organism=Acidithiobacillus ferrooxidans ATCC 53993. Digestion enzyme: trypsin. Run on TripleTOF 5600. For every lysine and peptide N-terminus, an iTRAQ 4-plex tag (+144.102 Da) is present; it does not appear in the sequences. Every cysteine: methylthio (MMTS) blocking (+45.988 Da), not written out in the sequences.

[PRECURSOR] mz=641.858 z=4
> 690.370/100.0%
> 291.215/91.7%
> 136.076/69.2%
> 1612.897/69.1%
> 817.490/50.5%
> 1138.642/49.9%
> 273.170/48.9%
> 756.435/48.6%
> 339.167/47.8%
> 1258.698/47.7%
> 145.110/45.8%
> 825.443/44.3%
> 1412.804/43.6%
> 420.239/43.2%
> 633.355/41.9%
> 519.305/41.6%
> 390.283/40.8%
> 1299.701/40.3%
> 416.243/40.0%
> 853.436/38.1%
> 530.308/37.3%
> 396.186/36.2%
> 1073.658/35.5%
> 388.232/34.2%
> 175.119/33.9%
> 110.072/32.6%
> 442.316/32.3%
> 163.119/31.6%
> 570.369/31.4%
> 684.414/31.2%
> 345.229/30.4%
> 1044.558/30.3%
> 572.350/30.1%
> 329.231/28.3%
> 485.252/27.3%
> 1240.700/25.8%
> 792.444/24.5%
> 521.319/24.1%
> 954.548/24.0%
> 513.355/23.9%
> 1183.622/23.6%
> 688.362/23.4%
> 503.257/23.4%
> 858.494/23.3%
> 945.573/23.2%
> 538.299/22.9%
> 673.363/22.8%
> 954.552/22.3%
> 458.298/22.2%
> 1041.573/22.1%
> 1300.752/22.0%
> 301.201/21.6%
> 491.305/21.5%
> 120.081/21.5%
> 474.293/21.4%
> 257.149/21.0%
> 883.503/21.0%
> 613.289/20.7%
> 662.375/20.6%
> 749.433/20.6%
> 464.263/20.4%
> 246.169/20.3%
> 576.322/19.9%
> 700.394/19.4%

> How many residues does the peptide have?
24 residues long.

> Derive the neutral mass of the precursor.
2563.403 Da. Working: subtract the proton mass 1.00728 from the m/z, then multiply by 4.

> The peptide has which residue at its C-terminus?
Residue: arginine (R).

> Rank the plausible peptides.
* QFVGGGYVTVLVRGETGAVNAAVR (confident, 99%)

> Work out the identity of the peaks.
120.081 imm. F
136.076 imm. Y
145.110 cleaved tag
175.119 y(1)
273.170 b(1)
345.229 y(3)
420.239 b(2)
485.252 y(10)-H2O++
491.305 a(3)
519.305 b(3)
530.308 y(5)
538.299 y(16)+++
576.322 b(4)
633.355 b(5)
662.375 a(6)
690.370 b(6)
756.435 y(15)++
825.443 a(7)
853.436 b(7)
858.494 y(9)
1044.558 y(11)
1183.622 y(12)-NH3
1299.701 y(13)
1412.804 y(14)
1612.897 y(16)